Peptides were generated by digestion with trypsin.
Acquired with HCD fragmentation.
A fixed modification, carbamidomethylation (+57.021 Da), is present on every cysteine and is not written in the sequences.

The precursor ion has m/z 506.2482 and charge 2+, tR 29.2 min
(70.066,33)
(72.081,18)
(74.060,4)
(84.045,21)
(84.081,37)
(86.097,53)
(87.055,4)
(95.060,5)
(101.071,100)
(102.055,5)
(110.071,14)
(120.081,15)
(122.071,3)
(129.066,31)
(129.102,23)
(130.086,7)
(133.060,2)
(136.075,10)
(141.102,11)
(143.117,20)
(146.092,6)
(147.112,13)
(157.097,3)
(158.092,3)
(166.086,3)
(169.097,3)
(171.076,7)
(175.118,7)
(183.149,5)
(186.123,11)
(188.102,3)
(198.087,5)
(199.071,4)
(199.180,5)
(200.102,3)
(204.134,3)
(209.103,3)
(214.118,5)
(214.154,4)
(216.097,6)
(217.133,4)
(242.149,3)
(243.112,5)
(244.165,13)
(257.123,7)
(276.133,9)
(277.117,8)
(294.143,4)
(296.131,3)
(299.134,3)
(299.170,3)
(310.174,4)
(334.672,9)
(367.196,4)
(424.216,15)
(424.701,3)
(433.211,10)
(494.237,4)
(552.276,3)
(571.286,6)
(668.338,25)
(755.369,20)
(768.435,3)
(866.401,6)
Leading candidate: GAQSPFGGYK (confidence 99%)
Mods: none | Matched intensity: 60% | Peptide ends: one end was not made by the enzyme | Order not fixed by the main ion series: G1-A2
Peak assignments:
70.066 → imm. P
84.045 → imm. Q-NH3
84.081 → imm. K-NH3
101.071 → a2
120.081 → imm. F
129.066 → b2
129.102 → y1-H2O
130.086 → y1-NH3
136.075 → imm. Y
147.112 → y1
188.102 → int. QS-CO
198.087 → int. QS-H2O
200.102 → int. AQ
216.097 → int. QS
257.123 → b3
310.174 → y2
334.672 → y6++
367.196 → y3
424.216 → y4
433.211 → y8-H2O++
571.286 → y5
668.338 → y6
755.369 → y7
866.401 → y8-NH3